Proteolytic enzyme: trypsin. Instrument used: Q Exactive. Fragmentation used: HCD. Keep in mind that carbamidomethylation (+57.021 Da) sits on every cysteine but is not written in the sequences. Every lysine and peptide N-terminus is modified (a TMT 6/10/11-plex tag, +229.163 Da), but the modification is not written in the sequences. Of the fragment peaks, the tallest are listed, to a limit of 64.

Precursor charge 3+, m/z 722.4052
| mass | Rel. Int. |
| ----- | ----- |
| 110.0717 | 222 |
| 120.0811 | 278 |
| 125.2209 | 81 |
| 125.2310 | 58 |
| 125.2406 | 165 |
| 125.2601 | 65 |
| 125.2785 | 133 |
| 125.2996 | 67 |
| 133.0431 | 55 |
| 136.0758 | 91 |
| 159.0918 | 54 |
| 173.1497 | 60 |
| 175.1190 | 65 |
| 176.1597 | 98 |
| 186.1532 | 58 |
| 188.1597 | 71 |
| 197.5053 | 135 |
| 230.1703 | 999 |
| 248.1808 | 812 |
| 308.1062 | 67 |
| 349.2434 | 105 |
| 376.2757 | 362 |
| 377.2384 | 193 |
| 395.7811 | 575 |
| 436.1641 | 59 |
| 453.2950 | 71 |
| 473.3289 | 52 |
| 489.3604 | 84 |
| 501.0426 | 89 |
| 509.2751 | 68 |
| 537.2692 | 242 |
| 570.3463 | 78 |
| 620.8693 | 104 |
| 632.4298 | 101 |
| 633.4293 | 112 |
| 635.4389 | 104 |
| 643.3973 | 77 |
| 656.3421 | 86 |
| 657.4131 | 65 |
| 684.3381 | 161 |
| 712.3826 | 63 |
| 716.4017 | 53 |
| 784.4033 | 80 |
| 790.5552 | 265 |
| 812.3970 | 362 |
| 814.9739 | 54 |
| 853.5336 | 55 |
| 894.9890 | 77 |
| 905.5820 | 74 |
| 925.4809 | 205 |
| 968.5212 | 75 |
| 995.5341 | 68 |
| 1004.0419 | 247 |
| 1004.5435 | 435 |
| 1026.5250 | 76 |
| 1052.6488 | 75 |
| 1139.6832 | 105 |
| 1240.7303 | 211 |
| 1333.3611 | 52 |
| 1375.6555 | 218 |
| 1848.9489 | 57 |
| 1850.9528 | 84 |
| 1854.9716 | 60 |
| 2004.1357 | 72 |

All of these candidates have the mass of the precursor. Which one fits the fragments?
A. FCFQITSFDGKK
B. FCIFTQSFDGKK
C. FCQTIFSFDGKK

Best fit: A
The matched b and y ions number 19 for A, 14 for B and 14 for C.

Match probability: 0.99
Assignments:
120.0811 imm F
133.0431 imm C(cam)
230.1703 tag ion
308.1062 int. CF
349.2434 a1
376.2757 y1
377.2384 b1
395.7811 y3(2+)
436.1641 int. CFQ
453.2950 y4(2+)
509.2751 a2
537.2692 b2
570.3463 y6(2+)
620.8693 y7(2+)
656.3421 a3
684.3381 b3
716.4017 parent-H2O(3+)
784.4033 a4
790.5552 y3
812.3970 b4
814.9739 y10(2+)
894.9890 y11(2+)
905.5820 y4
925.4809 b5
1026.5250 b6
1052.6488 y5
1139.6832 y6
1240.7303 y7
1375.6555 b9